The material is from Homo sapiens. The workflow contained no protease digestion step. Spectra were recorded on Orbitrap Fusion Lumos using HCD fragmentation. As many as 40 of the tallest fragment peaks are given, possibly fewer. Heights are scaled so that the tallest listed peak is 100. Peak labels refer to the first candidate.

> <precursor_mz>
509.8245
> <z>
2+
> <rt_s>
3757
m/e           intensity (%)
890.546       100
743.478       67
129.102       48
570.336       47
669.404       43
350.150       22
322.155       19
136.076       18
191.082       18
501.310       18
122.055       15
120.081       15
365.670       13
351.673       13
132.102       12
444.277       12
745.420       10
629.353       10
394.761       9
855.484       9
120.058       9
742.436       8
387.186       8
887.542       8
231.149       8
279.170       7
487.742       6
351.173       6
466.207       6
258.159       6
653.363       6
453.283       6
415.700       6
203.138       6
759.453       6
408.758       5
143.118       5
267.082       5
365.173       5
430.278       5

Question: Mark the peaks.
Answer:
- immonium F, 120.081
- y1, 132.102
- y2, 203.138
- b2-H2O, 258.159
- b7++, 408.758
- b8++, 444.277
- precursor-NH3++, 501.310
- y7, 743.478
- b8, 887.542
- y8, 890.546

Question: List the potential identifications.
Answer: KFGLRTIAL
Est. probability: 0.99

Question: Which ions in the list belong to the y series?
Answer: y1, y2, y7 and y8.

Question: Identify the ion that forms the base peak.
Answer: m/z 890.546 corresponds to y8, i.e. the last 8 residues (FGLRTIAL), charge 1+.

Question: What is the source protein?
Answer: Choline/ethanolamine transporter FLVCR2 (FLVCR2, Q9UPI3), residues 147 to 155.